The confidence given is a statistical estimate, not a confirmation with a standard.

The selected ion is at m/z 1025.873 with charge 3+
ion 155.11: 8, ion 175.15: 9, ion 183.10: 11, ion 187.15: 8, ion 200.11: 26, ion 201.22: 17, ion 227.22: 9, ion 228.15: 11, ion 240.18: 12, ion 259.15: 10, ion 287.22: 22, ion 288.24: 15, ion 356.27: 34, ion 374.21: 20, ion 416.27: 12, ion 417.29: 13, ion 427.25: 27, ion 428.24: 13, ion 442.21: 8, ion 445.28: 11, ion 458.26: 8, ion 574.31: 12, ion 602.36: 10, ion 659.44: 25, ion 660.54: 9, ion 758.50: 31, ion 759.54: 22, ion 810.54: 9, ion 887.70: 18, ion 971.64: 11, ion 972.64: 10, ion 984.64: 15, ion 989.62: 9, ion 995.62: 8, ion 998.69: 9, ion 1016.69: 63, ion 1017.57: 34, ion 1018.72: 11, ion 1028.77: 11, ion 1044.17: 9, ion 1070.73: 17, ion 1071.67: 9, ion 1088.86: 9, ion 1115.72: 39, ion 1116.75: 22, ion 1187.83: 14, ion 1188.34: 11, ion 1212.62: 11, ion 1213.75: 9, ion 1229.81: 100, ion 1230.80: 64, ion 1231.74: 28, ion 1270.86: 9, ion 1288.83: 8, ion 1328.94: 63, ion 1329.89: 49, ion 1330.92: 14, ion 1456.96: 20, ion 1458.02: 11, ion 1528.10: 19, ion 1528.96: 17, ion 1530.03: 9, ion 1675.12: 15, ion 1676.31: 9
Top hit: [+42.0106]-MLSAEEKASVLSLFAKVNVEEVGGEALGR
ID confidence: 99%
Other contenders: none found
Molecular formula: C134H223N35O45S | Calculated mass: 3074.5958 Da | Share of listed intensity explained: 73% | Bonds covered: 19 of 28 | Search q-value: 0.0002
Assigned peaks: {"175.15": "y1", "602.36": "y6", "659.44": "y7", "758.50": "y8", "887.70": "y9", "1016.69": "y10", "1115.72": "y11", "1229.81": "y12", "1328.94": "y13", "1456.96": "y14", "1528.10": "y15", "1675.12": "y16", "1044.17": "y20++", "287.22": "b2", "374.21": "b3", "445.28": "b4", "574.31": "b5", "989.62": "b9", "1088.86": "b10", "1288.83": "b12", "810.54": "b15++", "998.69": "y10-H2O", "356.27": "b3-H2O", "427.25": "b4-H2O", "971.64": "b9-H2O", "1070.73": "b10-H2O", "1270.86": "b12-H2O", "417.29": "a4", "416.27": "y4 or b7++", "660.54": "y7 13C", "1017.57": "y10 13C", "1071.67": "b10-H2O 13C", "1116.75": "y11 13C", "1230.80": "y12 13C", "1329.89": "y13 13C", "1458.02": "y14 13C", "1528.96": "y15 13C", "1676.31": "y16 13C"}

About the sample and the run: Peptides were generated by digestion with trypsin. Fragmentation was done with HCD. Fragment m/z values are accurate only to about 0.5.